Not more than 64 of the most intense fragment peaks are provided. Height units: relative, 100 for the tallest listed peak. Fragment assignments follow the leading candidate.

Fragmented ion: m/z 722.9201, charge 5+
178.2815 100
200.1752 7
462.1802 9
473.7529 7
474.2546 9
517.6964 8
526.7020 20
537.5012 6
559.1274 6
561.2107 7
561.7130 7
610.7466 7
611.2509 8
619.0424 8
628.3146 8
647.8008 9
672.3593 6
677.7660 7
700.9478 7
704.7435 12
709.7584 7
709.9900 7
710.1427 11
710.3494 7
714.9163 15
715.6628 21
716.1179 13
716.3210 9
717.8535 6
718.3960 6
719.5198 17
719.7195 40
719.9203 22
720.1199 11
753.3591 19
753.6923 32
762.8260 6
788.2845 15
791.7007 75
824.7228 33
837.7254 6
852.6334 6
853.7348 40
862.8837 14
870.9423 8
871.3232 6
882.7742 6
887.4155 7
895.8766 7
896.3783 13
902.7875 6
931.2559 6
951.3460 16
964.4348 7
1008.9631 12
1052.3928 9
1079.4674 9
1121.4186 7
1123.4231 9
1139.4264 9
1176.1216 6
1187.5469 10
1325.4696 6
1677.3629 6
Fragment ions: 517.70 (b8-H2O²⁺); 526.70 (b8²⁺); 561.21 (b9-H2O²⁺); 561.71 (b9-H2O²⁺+i); 610.75 (b10-H2O²⁺); 611.25 (b10-H2O²⁺+i); 647.80 (y11²⁺); 715.66 (y18³⁺); 719.52 (prec-NH3⁵⁺); 719.72 (prec-NH3⁵⁺+i); 719.92 (prec-NH3⁵⁺+2i); 720.12 (prec-NH3⁵⁺+3i); 753.36 (y19³⁺); 753.69 (y19³⁺+i); 762.83 (y13²⁺); 788.28 (b6); 791.70 (y20³⁺); 824.72 (y21³⁺); 853.73 (y22³⁺); 887.42 (y23³⁺); 895.88 (y15²⁺); 896.38 (y15²⁺+i); 951.35 (b7); 964.43 (y8); 1008.96 (y17²⁺); 1052.39 (b8); 1079.47 (y9); 1121.42 (b9-H2O); 1139.43 (b9)
Proposed peptides:
1. YNEHEDYTSVDIQLIHEDDSKDTEDEALMR, probability 90%
Chemical formula: C151H228N40O61S
Theoretical neutral mass: 3609.5689 Da
Precursor error: -1.3 ppm
Matched intensity: 57%
Backbone bonds with an ion: 13 of 29
Precursor neutral mass: 3609.564 Da

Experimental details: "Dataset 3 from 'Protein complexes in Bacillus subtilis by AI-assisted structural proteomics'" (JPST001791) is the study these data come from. organism=Bacillus subtilis subsp. subtilis str. 168. In-cell crosslinking mass spectrometry with the cleavable crosslinker DSSO was used to map protein-protein interactions in Bacillus subtilis. For this dataset the soluble proteome of crosslinked cells was separated by protein size exclusion chromatography into pools, each digested, with crosslinked peptides enriched and fractionated by cation exchange and peptide size exclusion chromatography before LC-MS; results were used to validate AlphaFold-Multimer models. Sample conditions: strain: 168; material: cells, soluble proteome; treatment: in-cell crosslinking with DSSO; extract: crosslinked peptides enriched by cation exchange and size exclusion chromatography. Digestion enzyme: trypsin. Instrument = Orbitrap Fusion Lumos.